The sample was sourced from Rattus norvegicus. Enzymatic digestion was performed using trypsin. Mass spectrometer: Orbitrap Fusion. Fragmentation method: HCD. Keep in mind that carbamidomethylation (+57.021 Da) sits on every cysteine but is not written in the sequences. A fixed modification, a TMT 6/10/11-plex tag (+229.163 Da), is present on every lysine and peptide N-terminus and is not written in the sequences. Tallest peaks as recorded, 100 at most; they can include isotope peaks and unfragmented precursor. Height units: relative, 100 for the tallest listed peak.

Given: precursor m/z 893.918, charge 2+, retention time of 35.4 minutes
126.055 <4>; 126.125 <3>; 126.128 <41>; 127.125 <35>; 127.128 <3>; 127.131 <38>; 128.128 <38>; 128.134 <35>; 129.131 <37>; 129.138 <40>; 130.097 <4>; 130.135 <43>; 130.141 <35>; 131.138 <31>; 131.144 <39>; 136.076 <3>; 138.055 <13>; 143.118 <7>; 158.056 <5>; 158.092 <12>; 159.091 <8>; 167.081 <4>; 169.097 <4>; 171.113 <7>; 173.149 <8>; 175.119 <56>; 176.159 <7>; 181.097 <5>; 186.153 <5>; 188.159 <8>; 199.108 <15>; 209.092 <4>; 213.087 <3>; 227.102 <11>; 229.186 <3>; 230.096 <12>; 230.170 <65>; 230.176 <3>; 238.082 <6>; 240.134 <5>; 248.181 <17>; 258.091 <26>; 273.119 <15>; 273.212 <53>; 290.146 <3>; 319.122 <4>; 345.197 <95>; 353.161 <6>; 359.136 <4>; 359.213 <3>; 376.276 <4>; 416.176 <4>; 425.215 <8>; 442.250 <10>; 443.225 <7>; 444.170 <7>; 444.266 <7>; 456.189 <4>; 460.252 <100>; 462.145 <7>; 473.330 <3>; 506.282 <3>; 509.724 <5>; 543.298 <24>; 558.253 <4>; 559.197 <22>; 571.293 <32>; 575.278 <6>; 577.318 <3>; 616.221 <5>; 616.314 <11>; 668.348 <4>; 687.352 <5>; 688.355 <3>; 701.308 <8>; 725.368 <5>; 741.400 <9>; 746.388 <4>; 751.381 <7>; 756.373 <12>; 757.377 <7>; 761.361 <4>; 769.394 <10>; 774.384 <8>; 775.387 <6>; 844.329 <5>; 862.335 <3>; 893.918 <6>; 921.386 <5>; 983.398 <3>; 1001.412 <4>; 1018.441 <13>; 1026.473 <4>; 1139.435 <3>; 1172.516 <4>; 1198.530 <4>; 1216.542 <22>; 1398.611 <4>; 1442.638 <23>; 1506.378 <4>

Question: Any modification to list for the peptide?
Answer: Negative.

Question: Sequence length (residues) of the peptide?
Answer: Number of residues: 13.

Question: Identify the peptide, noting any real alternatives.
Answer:
1) DPEPTPCWDGLDR [confident]

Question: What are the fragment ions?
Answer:
y1	175.119
y2	290.146
y4	460.252
y5	575.278
y6	761.361
y7	921.386
y8	1018.441
y8²⁺	509.724
y10	1216.542
y12	1442.638
b1	345.197
b2	442.250
b3	571.293
b4	668.348
b5	769.394
b7	1026.473
y1-NH3	158.092
y2-NH3	273.119
y4-NH3	443.225
y5-NH3	558.253
y8-NH3	1001.412
y10-H2O	1198.530
b5-H2O	751.381
a3	543.298
a5	741.400
precursor²⁺	893.918
int(GL-CO)	143.118
int(GL)	171.113
int(PT-H2O)	181.097
int(PT)	199.108
int(PE-H2O)	209.092
int(PE)	227.102
int(PC-CO)	230.096
int(PC)	258.091
int(TPC)	359.136
int(PCW)	444.170
int(PTPC)	456.189
int(CWD)	462.145
int(PCWD)	559.197
int(PCWDG)	616.221
imm W	159.091
tag ion	230.170
reporter	126.125
reporter	126.128
reporter	127.125
reporter	127.128
reporter	127.131
reporter	128.128
reporter	128.134
reporter	129.131
reporter	129.138
reporter	130.135
reporter	130.141
reporter	131.138
reporter	131.144

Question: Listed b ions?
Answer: b1, b2, b3, b4, b5 and b7.

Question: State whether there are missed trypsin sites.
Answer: None present.